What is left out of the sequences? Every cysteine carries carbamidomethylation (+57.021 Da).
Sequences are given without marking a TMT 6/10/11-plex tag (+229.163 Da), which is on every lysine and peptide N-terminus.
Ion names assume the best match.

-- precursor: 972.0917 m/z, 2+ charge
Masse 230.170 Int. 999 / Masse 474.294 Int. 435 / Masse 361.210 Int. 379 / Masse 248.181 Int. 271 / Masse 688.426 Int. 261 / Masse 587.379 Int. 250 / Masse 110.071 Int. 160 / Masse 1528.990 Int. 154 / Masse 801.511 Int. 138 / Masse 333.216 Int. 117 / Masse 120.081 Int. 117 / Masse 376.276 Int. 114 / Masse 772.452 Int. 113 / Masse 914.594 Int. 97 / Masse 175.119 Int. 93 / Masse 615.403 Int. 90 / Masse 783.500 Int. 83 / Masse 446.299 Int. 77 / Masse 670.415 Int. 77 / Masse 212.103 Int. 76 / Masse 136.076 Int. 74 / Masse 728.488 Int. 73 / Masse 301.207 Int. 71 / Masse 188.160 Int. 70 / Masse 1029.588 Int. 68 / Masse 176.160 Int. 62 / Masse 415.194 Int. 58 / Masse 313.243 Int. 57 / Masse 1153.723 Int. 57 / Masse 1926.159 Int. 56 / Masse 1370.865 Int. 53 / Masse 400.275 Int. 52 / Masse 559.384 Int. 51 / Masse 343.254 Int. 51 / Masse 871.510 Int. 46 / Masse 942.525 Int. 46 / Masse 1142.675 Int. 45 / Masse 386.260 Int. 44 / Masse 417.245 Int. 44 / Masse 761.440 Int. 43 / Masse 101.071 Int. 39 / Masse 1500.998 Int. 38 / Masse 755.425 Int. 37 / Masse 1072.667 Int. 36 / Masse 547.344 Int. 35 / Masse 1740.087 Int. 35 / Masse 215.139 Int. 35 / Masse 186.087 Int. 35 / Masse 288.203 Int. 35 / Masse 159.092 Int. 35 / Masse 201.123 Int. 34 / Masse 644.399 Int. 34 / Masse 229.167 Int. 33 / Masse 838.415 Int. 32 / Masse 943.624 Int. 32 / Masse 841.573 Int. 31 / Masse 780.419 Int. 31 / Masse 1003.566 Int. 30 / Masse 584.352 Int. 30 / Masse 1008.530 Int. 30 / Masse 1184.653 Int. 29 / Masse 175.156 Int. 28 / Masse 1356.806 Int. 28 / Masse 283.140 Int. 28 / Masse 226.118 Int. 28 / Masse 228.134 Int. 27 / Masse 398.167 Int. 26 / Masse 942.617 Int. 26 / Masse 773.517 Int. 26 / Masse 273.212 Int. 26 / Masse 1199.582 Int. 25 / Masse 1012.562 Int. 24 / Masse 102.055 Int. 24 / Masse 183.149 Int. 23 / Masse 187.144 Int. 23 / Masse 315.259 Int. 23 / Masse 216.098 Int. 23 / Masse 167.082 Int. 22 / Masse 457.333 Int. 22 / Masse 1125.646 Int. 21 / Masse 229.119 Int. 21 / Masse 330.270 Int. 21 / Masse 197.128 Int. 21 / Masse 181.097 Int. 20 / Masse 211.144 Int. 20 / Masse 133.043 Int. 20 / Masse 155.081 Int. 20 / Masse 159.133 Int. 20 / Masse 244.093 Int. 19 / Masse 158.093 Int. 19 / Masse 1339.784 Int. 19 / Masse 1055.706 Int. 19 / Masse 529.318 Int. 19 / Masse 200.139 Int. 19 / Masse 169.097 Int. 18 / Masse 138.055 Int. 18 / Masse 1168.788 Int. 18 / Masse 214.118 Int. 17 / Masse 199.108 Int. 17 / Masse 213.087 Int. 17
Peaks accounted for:
415.19: y4
772.45: y5 +K
1029.59: y8 +GTV
1142.68: y9 +L
1356.81: y11 +TI
361.21: b1 +M
474.29: b2 +L
587.38: b3 +I
688.43: b4 +T
801.51: b5 +I
914.59: b6 +L
1072.67: b8 +GT
1528.99: b10 +VK
1740.09: b12 +PN
186.09: y2-18
398.17: y4-17
755.43: y5-17
1012.56: y8-17
1125.65: y9-17
1339.78: y11-17
670.42: b4-18
783.50: b5-18
1153.72: b9-18
333.22: a1
446.30: a2
559.38: a3
773.52: a5
1501.00: a10
187.14: int IT-28
197.13: int IT-18
201.12: int TV
212.10: int PN
215.14: int IT
283.14: int PNA
457.33: int VK
615.40: int GTVK
230.17: intact tag
Likeliest peptide: MLITILGTVKPNAN
Estimated confidence: high
Bonds covered: 10 of 13; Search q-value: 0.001; Source protein: Galectin-3 (LGALS3, P17931); Position in protein: 130-143; Species: Homo sapiens; Observed mass: 1942.169 Da; Specificity: one end was not made by the enzyme

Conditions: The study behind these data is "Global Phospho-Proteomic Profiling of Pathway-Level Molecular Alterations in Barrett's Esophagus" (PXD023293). organism=Homo sapiens. Sample details: material: esophageal biopsy; multiplexed: Barrett's esophagus, paired adjacent normal and non-Barrett's control biopsies. Enzyme used for proteolysis: trypsin. Spectra were acquired on Q Exactive HF-X. The peak lists were processed by MaxQuant, which moves fragments of known charge to their 1+ m/z.